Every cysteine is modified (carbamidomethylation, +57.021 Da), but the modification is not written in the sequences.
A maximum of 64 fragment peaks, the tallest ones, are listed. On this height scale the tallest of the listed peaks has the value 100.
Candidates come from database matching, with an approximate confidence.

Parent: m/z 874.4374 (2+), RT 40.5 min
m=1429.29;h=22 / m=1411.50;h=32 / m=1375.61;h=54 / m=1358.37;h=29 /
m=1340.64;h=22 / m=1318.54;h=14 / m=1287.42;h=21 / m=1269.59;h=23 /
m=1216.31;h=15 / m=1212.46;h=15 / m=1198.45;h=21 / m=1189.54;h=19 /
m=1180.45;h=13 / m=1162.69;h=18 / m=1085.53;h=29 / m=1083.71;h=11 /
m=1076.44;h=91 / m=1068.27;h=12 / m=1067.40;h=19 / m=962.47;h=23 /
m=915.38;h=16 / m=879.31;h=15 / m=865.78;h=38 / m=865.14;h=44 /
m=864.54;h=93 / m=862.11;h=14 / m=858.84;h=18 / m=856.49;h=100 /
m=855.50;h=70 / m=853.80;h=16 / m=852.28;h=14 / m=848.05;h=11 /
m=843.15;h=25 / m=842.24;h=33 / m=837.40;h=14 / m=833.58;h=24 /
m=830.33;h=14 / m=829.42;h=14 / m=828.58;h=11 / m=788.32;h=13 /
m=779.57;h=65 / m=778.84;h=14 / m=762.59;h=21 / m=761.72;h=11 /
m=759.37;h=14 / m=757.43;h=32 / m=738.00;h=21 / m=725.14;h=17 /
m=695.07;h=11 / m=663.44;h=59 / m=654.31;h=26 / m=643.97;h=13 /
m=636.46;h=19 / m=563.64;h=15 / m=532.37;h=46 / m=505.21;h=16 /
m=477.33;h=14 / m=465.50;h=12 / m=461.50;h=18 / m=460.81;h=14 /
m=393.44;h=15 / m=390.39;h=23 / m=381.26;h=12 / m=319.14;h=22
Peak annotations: 319.14 -> y3, 390.39 -> y4, 532.37 -> y6, 663.44 -> y7, 762.59 -> y8, 833.58 -> y9, 962.47 -> y10, 1076.44 -> y11, 1189.54 -> y12, 1318.54 -> y13, 1375.61 -> y14, 738.00 -> y15++, 788.32 -> y16++, 915.38 -> b9, 1085.53 -> b11, 779.57 -> y16-H2O++, 654.31 -> b7-H2O, 1067.40 -> b11-H2O, 1198.45 -> b12-H2O, 1269.59 -> b13-H2O, 1340.64 -> b14-H2O, 865.14 -> p-H2O++, 1068.27 -> b11-H2O 13C
Best hit: ATTVGEINEAVMAAAN(deam)GK 0.95
Modifications: deamidation on N16
Elemental formula: C72H122N20O28S
Backbone bonds with an ion: 13 of 17
Observed mass: 1746.860 Da

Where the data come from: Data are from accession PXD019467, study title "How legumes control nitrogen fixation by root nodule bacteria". The sample was sourced from Rhizobium johnstonii 3841. Sample conditions: strain: 3841; material: bacterial cells (nodule bacteroids mixed with free-living cells); mix: unlabelled pea nodule bacteroids vs 15N-labelled free-living cells (AMS with succinate). Proteins were subjected to digestion with trypsin. Spectra from LTQ Orbitrap, fragmentation method CID. Fragment masses are of low resolution, good to about 0.5 m/z.